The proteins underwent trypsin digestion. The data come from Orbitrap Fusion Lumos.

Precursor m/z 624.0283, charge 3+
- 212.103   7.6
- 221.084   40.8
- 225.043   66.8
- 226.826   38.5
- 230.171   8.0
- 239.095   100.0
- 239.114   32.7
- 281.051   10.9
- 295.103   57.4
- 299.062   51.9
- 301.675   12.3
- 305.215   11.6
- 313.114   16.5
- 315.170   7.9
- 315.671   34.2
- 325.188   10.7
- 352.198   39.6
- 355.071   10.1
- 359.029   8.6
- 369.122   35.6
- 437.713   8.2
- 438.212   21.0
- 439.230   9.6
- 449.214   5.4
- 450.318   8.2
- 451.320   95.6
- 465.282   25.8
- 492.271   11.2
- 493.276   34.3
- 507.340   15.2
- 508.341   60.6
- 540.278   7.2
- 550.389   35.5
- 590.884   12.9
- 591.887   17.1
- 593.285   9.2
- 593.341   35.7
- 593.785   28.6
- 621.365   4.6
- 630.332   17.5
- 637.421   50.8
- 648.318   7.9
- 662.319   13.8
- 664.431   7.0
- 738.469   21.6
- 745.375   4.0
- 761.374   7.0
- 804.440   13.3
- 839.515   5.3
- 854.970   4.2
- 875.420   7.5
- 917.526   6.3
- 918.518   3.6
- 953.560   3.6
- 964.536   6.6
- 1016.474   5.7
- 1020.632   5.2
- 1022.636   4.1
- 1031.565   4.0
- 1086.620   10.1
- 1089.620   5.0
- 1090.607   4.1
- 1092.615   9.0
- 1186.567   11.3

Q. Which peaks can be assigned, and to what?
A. 451.320: y1+ +K(tmtpro), 550.389: y2+ +V, 637.421: y3+ +S, 738.469: y4+ +T, 839.515: y5+ +T, 953.560: y6+ +N, 239.114: b2+ +TH, 352.198: b3+ +L, 465.282: b4+ +L, 593.341: b5+ +Q, 804.440: b8+ +PGG, 917.526: b9+ +L, 1031.565: b10+ +N, 212.103: internal-PGG, 325.188: internal-PGGL, 439.230: internal-PGGLN, 540.278: internal-PGGLNT, 305.215: intact tag

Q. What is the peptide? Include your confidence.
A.
#1 THLLQPGGLNTTSVK(tmtpro) [almost certain]

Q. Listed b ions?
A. b2, b3, b4, b5, b8, b9 and b10.